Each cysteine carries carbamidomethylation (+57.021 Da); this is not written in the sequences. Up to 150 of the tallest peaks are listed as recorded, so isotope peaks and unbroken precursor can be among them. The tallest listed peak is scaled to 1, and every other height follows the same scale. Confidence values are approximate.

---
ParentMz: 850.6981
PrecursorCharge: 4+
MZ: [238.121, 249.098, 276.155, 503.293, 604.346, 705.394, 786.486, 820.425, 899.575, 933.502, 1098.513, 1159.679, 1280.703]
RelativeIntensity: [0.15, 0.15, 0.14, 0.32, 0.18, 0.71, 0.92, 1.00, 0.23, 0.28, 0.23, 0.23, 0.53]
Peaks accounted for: y7+ at 786.49, y8+ +L at 899.58, y11+ +EDH at 1280.70
Best candidate: ATM(ox)AHAQSLVEAQPNVDKLVEDHLAVQSLIR 50%; alternatively ATMAHAQSLVEAQP(ox)NVDKLVEDHLAVQSLIR 10%
Neutral mass: 3398.763 Da

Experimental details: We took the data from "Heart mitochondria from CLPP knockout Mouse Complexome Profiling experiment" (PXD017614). Organism: Mus musculus. Recorded for this sample: material: heart mitochondria; extract: digitonin, BN-PAGE gel slices. Peptides were produced with trypsin as the protease. MS/MS acquired on Q Exactive. Peaks come from MaxQuant's processed lists, in which most multiply charged fragments are given as 1+.